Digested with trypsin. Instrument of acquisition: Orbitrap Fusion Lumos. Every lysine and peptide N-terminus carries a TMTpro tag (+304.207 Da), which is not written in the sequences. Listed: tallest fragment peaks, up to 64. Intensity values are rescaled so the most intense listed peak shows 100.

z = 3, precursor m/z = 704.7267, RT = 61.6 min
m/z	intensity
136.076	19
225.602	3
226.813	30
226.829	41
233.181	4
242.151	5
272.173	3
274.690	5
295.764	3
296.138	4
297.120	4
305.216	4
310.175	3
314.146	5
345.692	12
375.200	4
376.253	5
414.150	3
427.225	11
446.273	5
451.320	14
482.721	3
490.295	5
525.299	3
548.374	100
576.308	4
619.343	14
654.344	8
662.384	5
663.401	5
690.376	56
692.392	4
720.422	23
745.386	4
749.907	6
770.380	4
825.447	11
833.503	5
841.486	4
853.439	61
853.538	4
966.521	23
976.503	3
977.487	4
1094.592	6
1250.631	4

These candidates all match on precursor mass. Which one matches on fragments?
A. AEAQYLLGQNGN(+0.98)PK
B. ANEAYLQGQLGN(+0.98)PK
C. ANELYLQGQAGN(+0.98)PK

Answer: B

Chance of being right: 0.99
Labelled peaks: imm(Y) = 136.076 | int(LQ) = 242.151 | y2²⁺ = 274.690 | intact tag = 305.216 | int(QGQ) = 314.146 | b1 = 376.253 | y1 = 451.320 | b2 = 490.295 | y2 = 548.374 | b3 = 619.343 | a4 = 662.384 | y3 = 663.401 | b4 = 690.376 | y4 = 720.422 | a5 = 825.447 | y5 = 833.503 | b5 = 853.439 | b6 = 966.521 | b7 = 1094.592